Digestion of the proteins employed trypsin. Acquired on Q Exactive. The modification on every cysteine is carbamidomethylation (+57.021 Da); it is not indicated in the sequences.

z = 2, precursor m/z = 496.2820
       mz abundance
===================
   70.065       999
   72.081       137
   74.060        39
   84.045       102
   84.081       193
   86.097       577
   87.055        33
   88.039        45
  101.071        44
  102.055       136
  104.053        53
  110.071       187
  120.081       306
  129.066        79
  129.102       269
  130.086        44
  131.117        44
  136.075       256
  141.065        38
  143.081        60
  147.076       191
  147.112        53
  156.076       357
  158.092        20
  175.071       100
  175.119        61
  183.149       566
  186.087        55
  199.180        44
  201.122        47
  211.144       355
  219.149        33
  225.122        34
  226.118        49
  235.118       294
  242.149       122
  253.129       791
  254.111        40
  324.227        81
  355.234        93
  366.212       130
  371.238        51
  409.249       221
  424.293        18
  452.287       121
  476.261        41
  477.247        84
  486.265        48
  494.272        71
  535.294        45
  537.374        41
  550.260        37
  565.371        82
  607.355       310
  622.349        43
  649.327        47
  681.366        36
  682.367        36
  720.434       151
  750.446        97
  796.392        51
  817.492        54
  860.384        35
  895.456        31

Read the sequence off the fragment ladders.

For the precursor at m/z 496.2820 in charge state 2+, the neutral mass is 990.549 Da.

y-ion ladder, read starting at the C-terminus, from H2O plus a proton (19.018):
y1 156.076: +137.058 = H
y2 253.129: +97.053 = P
y3 366.212: +113.083 = L/I
y4 494.272: +128.060 = Q
y5 607.355: +113.083 = L/I
y6 720.434: +113.079 = L/I
y7 817.492: +97.058 = P
The last y ion falls 174.06 short of MH+, which corresponds to possibly S + S

Reading, N- to C-terminus: <gap 174.06>PLLQLPH (unresolved stretches are given as masses). L is written for L/I.

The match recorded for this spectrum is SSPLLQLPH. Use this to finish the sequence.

- SS: calculated 174.064, observed 174.06
The peptide's calculated mass is 990.550 Da.

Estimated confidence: secure, 99%
Annotation:
y1: 156.08
y2: 253.13
y3: 366.21
y4: 494.27
y5: 607.36
y6: 720.43
y7: 817.49
y7(2+): 409.25
b2: 175.07
y2-H2O: 235.12
y4-H2O: 476.26
y4-NH3: 477.25
b3-H2O: 254.11
a2: 147.08
int. PL-CO: 183.15
int. PL: 211.14
int. LQ: 242.15
int. PLL: 324.23
int. LLQ: 355.23
int. PLLQ: 452.29
int. PLLQL: 565.37
immonium P: 70.07
immonium Q-NH3: 84.05
immonium L/I: 86.10
immonium Q: 101.07
immonium H: 110.07